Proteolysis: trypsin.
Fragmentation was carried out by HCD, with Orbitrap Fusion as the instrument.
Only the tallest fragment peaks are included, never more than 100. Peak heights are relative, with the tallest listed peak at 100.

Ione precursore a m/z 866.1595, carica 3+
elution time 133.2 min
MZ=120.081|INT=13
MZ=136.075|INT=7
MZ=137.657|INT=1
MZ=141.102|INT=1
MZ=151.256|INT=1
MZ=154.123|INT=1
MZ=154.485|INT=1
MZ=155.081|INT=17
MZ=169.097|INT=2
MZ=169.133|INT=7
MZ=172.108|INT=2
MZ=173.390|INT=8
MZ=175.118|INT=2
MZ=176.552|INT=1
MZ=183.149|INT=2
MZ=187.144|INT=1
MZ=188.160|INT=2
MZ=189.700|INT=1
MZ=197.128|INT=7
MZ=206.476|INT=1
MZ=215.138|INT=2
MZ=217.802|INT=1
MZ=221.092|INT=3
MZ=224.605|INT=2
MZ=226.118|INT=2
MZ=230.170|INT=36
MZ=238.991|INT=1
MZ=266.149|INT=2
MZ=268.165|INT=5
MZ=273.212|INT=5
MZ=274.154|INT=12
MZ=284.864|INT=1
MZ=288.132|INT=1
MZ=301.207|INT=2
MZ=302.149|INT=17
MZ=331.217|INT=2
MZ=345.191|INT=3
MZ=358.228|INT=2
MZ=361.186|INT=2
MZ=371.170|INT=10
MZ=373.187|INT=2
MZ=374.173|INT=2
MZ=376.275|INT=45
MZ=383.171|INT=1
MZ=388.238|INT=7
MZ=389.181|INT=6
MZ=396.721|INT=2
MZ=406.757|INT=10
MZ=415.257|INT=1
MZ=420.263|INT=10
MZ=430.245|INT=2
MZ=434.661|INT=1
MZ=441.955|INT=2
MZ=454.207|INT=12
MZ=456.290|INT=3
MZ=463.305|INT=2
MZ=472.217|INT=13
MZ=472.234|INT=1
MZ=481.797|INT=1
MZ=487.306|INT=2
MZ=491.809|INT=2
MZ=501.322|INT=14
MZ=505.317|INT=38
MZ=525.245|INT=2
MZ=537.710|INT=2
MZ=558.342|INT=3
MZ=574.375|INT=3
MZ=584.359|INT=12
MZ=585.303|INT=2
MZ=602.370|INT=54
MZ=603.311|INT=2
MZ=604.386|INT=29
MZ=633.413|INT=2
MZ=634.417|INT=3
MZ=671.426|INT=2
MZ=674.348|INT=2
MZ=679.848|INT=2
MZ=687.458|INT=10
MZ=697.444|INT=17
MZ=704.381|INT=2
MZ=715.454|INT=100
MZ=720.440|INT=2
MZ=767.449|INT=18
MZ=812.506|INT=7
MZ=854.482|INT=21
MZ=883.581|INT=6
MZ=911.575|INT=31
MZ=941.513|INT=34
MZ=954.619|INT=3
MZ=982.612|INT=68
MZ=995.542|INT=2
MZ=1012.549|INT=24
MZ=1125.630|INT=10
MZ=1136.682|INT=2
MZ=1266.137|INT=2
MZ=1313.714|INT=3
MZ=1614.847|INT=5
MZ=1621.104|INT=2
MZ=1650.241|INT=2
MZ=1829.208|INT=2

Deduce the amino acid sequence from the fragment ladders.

A precursor at m/z 866.1595 with charge 3+ means a neutral mass of 2595.457 Da.

y series, read from the C-terminus, beginning at water plus a proton (19.018):
y1 376.275: +357.257 = K(+229.16)
y2 505.317: +129.042 = E
y3 604.386: +99.069 = V
y4 767.449: +163.063 = Y
y5 854.482: +87.033 = S
y6 941.513: +87.031 = S
y7 1012.549: +71.036 = A
y8 1125.630: +113.081 = L/I
y10 1313.714: +188.084 = tentatively S + T, order unknown
y 1614.847: +301.133 = a gap that this step does not resolve
From: last y ion; to: whole peptide (MH+); difference: 981.62 = a gap that this step does not resolve

b ions: N-terminus first, starting mass one proton (1.007):
b1 301.207: +300.200 = A with the terminal +229.16
b2 388.238: +87.031 = S
b3 501.322: +113.084 = L/I
b4 602.370: +101.048 = T
b5 715.454: +113.084 = L/I
b6 812.506: +97.052 = P
b7 911.575: +99.069 = V
b8 982.612: +71.037 = A
b10 1136.682: +154.070 = tentatively G + P, order unknown

Given the precursor mass, the b ion at 1136.682 and the y ion at 1313.714 break bonds that are 147.08 apart: F

Together the steps give [TMT6plex]-ASLTLPVA[154.070]F[188.084]LASSYVEK[TMT6plex], with each open stretch written as its mass. Any L could be I.

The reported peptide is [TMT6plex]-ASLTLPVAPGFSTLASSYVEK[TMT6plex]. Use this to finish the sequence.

154.070: PG, 154.074 by calculation
188.084: ST, 188.080 by calculation
Total: 2595.457 Da calculated, 2595.457 Da from the precursor.

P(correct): 0.99
Fragment assignments: 120.081 -> imm(F), 136.075 -> imm(Y), 141.102 -> internal-AP-CO, 155.081 -> internal-PG, 169.097 -> internal-AP, 169.133 -> internal-PV-CO, 187.144 -> internal-LT-CO, 197.128 -> internal-PV, 215.138 -> internal-LT, 226.118 -> internal-APG, 230.170 -> intact tag, 268.165 -> internal-PVA, 273.212 -> a1, 301.207 -> b1, 302.149 -> internal-PGF, 373.187 -> internal-APGF, 376.275 -> y1, 388.238 -> b2, 389.181 -> internal-PGFS, 415.257 -> internal-SLTL, 487.306 -> y2-H2O, 501.322 -> b3, 505.317 -> y2, 574.375 -> a4, 584.359 -> b4-H2O, 602.370 -> b4, 603.311 -> internal-PGFSTL, 604.386 -> y3, 687.458 -> a5, 697.444 -> b5-H2O, 715.454 -> b5, 767.449 -> y4, 812.506 -> b6, 854.482 -> y5, 883.581 -> a7, 911.575 -> b7, 941.513 -> y6, 954.619 -> a8, 982.612 -> b8, 1012.549 -> y7, 1125.630 -> y8, 1136.682 -> b10, 1313.714 -> y10, 1614.847 -> y13